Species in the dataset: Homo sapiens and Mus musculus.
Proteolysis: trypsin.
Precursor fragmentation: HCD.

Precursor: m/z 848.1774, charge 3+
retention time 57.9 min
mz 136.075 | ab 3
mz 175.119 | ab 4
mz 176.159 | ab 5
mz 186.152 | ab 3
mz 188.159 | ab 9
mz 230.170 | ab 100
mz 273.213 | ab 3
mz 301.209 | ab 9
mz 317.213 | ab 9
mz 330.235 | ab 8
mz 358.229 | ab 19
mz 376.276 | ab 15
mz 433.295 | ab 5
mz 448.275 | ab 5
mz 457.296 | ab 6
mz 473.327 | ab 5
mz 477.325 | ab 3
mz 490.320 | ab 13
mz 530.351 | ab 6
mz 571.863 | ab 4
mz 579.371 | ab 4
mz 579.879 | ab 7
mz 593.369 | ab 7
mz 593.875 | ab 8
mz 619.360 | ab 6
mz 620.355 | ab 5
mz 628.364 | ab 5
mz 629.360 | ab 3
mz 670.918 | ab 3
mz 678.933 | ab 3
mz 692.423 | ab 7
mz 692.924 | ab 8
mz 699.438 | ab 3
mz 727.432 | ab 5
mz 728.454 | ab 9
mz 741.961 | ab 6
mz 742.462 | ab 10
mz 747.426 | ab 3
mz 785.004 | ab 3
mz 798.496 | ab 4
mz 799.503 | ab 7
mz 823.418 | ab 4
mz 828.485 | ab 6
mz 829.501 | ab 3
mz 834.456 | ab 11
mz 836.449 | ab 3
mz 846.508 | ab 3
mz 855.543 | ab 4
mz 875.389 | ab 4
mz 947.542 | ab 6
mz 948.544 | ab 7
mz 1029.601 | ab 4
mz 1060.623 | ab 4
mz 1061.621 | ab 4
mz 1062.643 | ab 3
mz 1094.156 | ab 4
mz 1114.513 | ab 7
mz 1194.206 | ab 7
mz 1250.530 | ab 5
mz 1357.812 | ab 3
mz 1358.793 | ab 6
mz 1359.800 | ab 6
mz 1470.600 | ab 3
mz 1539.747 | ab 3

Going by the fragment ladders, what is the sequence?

The uncharged mass of the precursor at m/z 848.1774 (3+) is 2541.510 Da.

Series: y; read from: C-terminus; start: water plus a proton (19.018):
y1 376.276: +357.258 = K(+229.16)
y2 433.295: +57.019 = G
y3 490.320: +57.025 = G
y4 619.360: +129.040 = E
y5 747.426: +128.066 = Q
y6 834.456: +87.030 = S
y7 947.542: +113.086 = L/I
y8 1060.623: +113.081 = L/I
Beyond the last y ion, up to the whole peptide (MH+): 1481.89 = residues left unassigned

b series, read from the N-terminus, beginning at a proton (1.007):
b1 358.229: +357.222 = Q with the terminal +229.16
b2 457.296: +99.067 = V
b4 628.364: +171.068 = a gap consistent with G + N
b5 727.432: +99.068 = V
b6 828.485: +101.053 = T

The complement of y 1060.623 lies 654.42 from b 828.485: residues left unassigned

Partial sequence: [TMT6plex]-QV(171.068 Da)VT(654.42 Da)LLSQEGGK[TMT6plex]. Mass does not tell L from I, so L stands for either.

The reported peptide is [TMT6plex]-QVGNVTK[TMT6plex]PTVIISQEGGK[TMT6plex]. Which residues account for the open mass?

The gap of 171.068 is GN, calculated 171.064.
The gap of 654.42 is K[TMT6plex]PTV, calculated 654.427.
The peptide's calculated mass is 2541.510 Da.

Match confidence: secure
Assigned peaks: 376.276 = y1, 433.295 = y2, 490.320 = y3, 619.360 = y4, 747.426 = y5, 834.456 = y6, 947.542 = y7, 1060.623 = y8, 1357.812 = y11, 358.229 = b1, 457.296 = b2, 628.364 = b4, 727.432 = b5, 828.485 = b6, 593.369 = b7^2, 692.423 = b9^2, 741.961 = b10^2, 798.496 = b11^2, 330.235 = a1, 699.438 = a5, 230.170 = whole tag, 593.875 = b7^2 iso1, 692.924 = b9^2 iso1, 948.544 = y7 iso1, 1061.621 = y8 iso1